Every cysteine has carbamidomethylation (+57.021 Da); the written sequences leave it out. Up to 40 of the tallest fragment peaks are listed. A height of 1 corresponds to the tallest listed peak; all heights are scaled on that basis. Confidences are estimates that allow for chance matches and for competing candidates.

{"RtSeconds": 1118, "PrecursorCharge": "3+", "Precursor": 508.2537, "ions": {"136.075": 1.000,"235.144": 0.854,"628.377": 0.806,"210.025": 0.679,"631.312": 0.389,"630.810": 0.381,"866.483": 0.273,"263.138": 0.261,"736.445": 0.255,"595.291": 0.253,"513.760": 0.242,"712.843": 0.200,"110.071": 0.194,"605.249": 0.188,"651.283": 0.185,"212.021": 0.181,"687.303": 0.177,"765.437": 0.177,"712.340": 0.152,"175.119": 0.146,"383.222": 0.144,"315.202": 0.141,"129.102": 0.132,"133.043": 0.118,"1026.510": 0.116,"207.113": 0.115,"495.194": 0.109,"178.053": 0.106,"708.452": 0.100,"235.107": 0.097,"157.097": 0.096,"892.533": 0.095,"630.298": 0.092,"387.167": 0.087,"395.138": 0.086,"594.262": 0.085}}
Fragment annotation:
- 175.119: y1 +R
- 628.377: y6
- 765.437: y7 +H
- 383.222: y7++
- 866.483: y8 +T
- 1026.510: y9 +C
- 513.760: y9++
- 595.291: y10++ +Y
- 630.810: y11++ +A
- 712.340: y12++ +Y
- 263.138: b2 +VY
- 235.144: a2
- 207.113: internal YA-CO
- 235.107: internal YA
- 395.138: internal AYC
- 110.071: imm H
- 133.043: imm C(cam)
- 136.075: imm Y
- 631.312: y11++ isotope
- 712.843: y12++ isotope
Candidate sequences:
1) VYAYCTHPVLSGR (prob. 0.99)
Mods: only the fixed ones
Chemical formula: C68H103N19O19S
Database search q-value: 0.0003
Observed mass: 1521.739 Da

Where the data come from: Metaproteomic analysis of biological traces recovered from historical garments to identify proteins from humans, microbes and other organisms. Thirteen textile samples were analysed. Sample conditions: material: biological traces on historical clothing; extract: SDS-PAGE single band, trypsin digest. The protein sample was treated with trypsin for digestion. The spectra were recorded on Orbitrap Astral.